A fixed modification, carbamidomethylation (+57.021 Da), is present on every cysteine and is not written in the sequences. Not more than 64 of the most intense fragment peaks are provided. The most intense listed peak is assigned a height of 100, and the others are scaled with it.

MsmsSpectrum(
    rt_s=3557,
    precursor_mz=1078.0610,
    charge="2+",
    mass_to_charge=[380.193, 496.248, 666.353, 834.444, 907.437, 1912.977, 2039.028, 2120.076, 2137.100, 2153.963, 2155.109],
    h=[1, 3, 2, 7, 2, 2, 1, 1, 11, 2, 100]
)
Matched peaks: y4 496.25, y6 +GL 666.35, y8 +PA 834.44, y18 1912.98, b3 +ELH 380.19, precursor 2155.11
Proposed peptide: ELHLDNNALTTVPAGLPDHK 90%
PTMs: none; Elemental formula: C94H151N27O31; Error: +0.2 ppm; Explained intensity: 87%; Bond coverage: 5 of 19; Measured neutral mass: 2154.107 Da

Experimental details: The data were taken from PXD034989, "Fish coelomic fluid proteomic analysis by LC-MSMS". The study characterises the proteome of rainbow trout coelomic fluid and looks for proteins that explain why salmonid eggs stay viable after ovulation. Coelomic fluid from three salmonid species was compared with ovarian fluid from non-salmonid fishes. Rainbow trout coelomic fluid was also fractionated by gel filtration and anion exchange, and the fractions that preserved egg viability were analysed. Proteins were subjected to digestion with trypsin. Note that the instrument was timsTOF Pro.